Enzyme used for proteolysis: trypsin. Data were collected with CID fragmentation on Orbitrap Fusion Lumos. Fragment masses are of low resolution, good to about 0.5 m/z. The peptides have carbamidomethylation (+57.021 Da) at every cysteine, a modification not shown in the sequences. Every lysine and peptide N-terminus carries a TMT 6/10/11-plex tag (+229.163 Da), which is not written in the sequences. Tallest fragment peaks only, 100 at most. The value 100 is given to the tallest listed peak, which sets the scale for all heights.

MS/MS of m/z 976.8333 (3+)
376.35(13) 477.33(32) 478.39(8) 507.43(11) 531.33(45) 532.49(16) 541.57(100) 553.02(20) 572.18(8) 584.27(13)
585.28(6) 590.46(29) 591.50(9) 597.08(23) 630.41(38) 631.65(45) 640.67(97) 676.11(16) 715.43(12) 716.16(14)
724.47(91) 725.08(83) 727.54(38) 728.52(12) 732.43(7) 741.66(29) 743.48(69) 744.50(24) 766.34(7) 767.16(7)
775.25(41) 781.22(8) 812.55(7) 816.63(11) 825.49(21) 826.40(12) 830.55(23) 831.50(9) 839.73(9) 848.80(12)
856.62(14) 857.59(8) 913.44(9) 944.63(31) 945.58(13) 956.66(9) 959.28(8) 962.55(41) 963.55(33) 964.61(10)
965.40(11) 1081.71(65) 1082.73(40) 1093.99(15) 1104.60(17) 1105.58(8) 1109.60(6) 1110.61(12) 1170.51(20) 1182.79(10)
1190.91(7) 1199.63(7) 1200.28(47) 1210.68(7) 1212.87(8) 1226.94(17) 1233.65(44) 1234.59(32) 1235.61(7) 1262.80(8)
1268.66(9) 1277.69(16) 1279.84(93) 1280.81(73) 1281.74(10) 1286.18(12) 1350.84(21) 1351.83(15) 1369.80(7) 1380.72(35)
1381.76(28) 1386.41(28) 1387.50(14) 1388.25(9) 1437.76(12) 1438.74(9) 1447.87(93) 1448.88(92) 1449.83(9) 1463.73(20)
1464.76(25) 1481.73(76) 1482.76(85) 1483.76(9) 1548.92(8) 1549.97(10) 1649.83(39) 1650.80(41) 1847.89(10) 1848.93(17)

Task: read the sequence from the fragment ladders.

Precursor (3+) at m/z 976.8333: neutral mass 2927.478 Da.

Start at 19.018 (water plus a proton) and follow the y series from the C-terminus:
y1 376.35: +357.33 = K(+229.16)
y2 477.33: +100.98 = T
y3 590.46: +113.13 = L/I
y4 727.54: +137.08 = H
y5 856.62: +129.08 = E
y7 1081.71: +225.09 = tentatively P + Q, order unknown
y8 1182.79: +101.08 = T
y9 1279.84: +97.05 = P
y10 1350.84: +71.00 = A
y11 1447.87: +97.03 = P
y12 1548.92: +101.05 = T
MH+ exceeds the last y ion by 1379.57, corresponding to a gap, not read here

b-ion series, N-terminus onward, starting at 1.007 (a proton):
b ion 531.33: +530.32 = tentatively D + W, after taking off the terminal +229.16, order unknown
b ion 630.41: +99.08 = V
b ion 743.48: +113.07 = L/I
b ion 830.55: +87.07 = S
b ion 944.63: +114.08 = N
b ion 1104.60: +159.97 = C(+57.02)
b ion 1233.65: +129.05 = E
b ion 1380.72: +147.07 = F
b ion 1481.73: +101.01 = T
b ion 1649.83: +168.10 = tentatively A + P, order unknown
b ion 1847.89: +198.06 = tentatively P + T, or V + V, order unknown

These singly charged ions give only part of the sequence: [530.32 Da]VLSNCEFTPAPT[225.09 Da]EHLTK. Read L as L or I.

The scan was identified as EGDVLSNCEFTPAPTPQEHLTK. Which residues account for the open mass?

530.32: (+229.16)-EGD, 530.254 by calculation
225.09: PQ, 225.111 by calculation
Total: 2927.474 Da calculated, 2927.478 Da from the precursor.

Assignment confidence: very high, 99%
Ion assignments: y1+ 376.35, y2+ 477.33, y3+ 590.46, y4+ 727.54, y5+ 856.62, y7+ 1081.71, y7++ 541.57, y8+ 1182.79, y9+ 1279.84, y9++ 640.67, y10+ 1350.84, y10++ 676.11, y11+ 1447.87, y11++ 724.47, y12+ 1548.92, y12++ 775.25, y13++ 848.80, y14++ 913.44, y17++ 1093.99, y19++ 1199.63, b3+ 531.33, b4+ 630.41, b5+ 743.48, b6+ 830.55, b7+ 944.63, b8+ 1104.60, b8++ 553.02, b9+ 1233.65, b10+ 1380.72, b11+ 1481.73, b11++ 741.66, b13+ 1649.83, b13++ 825.49, b15+ 1847.89, b19++ 1170.51, b20++ 1226.94, y9-NH3+ 1262.80, y13-H2O++ 839.73, y19-H2O++ 1190.91, b6-H2O+ 812.55, b11-H2O+ 1463.73, b11-NH3+ 1464.76, b11-H2O++ 732.43, b12-H2O++ 781.22, b13-H2O++ 816.63, y11-H2O++ or a5+ 715.43, y2+ isotope 478.39, b3+ isotope 532.49, y3+ isotope 591.50, y4+ isotope 728.52, b5+ isotope 744.50, b6+ isotope 831.50, y5+ isotope 857.59, b7+ isotope 945.58, y7+ isotope 1082.73, b8+ isotope 1105.58, b9+ isotope 1234.59, y9+ isotope 1280.81, y10+ isotope 1351.83, b10+ isotope 1381.76, y11+ isotope 1448.88, b11+ isotope 1482.76, y12+ isotope 1549.97, b13+ isotope 1650.80